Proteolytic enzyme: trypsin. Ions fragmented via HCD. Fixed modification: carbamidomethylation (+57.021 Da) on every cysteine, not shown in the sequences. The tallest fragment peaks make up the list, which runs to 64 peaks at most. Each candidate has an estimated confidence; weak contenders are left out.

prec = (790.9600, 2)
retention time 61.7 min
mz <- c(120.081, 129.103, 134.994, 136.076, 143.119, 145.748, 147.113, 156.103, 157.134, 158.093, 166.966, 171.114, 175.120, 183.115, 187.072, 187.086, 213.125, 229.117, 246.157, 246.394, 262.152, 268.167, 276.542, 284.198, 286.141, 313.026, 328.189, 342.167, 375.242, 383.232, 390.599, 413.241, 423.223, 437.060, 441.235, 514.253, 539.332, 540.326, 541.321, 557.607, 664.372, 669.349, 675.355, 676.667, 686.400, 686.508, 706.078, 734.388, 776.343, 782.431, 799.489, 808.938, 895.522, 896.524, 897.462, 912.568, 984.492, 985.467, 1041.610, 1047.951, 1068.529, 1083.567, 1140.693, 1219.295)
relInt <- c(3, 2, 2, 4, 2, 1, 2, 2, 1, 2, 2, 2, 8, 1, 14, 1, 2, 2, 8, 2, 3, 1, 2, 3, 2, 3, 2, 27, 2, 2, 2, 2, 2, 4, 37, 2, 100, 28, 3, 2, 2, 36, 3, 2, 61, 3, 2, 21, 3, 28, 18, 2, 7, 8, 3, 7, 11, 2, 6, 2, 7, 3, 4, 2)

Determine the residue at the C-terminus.
R, arginine.

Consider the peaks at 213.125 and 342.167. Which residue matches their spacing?
Here the gap is 129.042, a match for glutamate (E) with its residue mass of 129.043.

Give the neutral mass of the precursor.
Result 1579.905 Da; calc: (m/z − 1.00728) × 2.

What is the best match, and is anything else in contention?
[+42.0106]-LGEVVELLFPPVAR
Certainty: very high

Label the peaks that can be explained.
539.332: y5+, 686.400: y6+, 441.235: b4+, 669.349: b6+, 782.431: b7+, 342.167: b3+, 799.489: y7+, 187.072: int. GE, 175.120: y1+, 246.157: y2+, 896.524: b8+ isotope, 895.522: b8+, 912.568: y8+, 1041.610: y9+, 120.081: immonium F, 286.141: int. GEV, 229.117: int. EV, 213.125: b2+, 413.241: a4+, 423.223: b4-H2O+, 328.189: int. EVV, 158.093: y1-NH3+, 156.103: b1+, 171.114: int. VA, 143.119: int. VA-CO, 268.167: int. PVA

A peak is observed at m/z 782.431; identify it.
The ion b7+ accounts for m/z 782.431: the first 7 residues (LGEVVEL), charge 1+.

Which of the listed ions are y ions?
y1, y2, y5, y6, y7, y8 and y9.

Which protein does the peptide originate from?
Phosphatidate phosphatase LPIN3 (LPIN3, Q9BQK8), residues 808 to 821.

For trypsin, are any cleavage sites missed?
None were missed.